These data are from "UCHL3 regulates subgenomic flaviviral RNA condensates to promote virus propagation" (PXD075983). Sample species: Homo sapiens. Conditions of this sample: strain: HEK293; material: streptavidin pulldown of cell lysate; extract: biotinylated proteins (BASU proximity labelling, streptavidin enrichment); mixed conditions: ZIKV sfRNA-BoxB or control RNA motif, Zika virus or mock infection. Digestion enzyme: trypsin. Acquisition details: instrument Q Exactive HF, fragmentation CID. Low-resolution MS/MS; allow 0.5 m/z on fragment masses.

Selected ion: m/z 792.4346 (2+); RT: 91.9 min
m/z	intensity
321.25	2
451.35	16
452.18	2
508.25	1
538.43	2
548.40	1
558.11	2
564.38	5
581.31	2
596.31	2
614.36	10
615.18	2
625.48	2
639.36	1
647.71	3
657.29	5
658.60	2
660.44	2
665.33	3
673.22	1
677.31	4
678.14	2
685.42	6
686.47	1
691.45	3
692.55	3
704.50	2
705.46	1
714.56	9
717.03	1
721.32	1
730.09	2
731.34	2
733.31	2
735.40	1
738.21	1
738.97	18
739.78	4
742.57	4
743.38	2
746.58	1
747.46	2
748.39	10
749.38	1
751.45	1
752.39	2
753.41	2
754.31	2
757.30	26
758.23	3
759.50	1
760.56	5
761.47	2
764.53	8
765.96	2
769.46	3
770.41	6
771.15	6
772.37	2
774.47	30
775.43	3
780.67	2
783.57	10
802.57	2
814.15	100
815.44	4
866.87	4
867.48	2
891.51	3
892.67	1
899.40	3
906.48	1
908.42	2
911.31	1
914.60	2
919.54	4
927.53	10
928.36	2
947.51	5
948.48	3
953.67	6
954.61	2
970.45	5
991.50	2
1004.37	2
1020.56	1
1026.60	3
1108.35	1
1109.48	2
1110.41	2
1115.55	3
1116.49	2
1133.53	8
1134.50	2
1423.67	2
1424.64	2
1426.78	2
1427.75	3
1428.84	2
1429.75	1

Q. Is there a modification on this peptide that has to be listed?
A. Yes; a TMTpro tag on K11.

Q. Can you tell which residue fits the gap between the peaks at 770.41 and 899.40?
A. The gap equals 128.99 and corresponds to glutamate (E), which has a residue mass of 129.04.

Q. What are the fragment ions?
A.
m/z 451.35: y_1 +K[TMTpro]
m/z 614.36: y_2 +Y
m/z 685.42: y_3 +A
m/z 927.53: y_5 +IE
m/z 1026.60: y_6 +V
m/z 657.29: b_6
m/z 770.41: b_7 +I
m/z 899.40: b_8 +E
m/z 970.45: b_9 +A
m/z 1133.53: b_10 +Y
m/z 1115.55: b_10-H2O
m/z 783.57: precursor-H2O++
m/z 452.18: y_1 isotope
m/z 615.18: y_2 isotope
m/z 686.47: y_3 isotope
m/z 928.36: y_5 isotope
m/z 1134.50: b_10 isotope

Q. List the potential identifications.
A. NDSQLVIEAYK[TMTpro]
Confidence in the match: 99%

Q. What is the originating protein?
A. Formin-binding protein 1 (FNBP1, Q96RU3), residues 263 to 273.

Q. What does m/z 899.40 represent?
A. Assignment for m/z 899.40: b_8, i.e. the first 8 residues (NDSQLVIE), charge 1+.

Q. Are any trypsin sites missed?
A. No.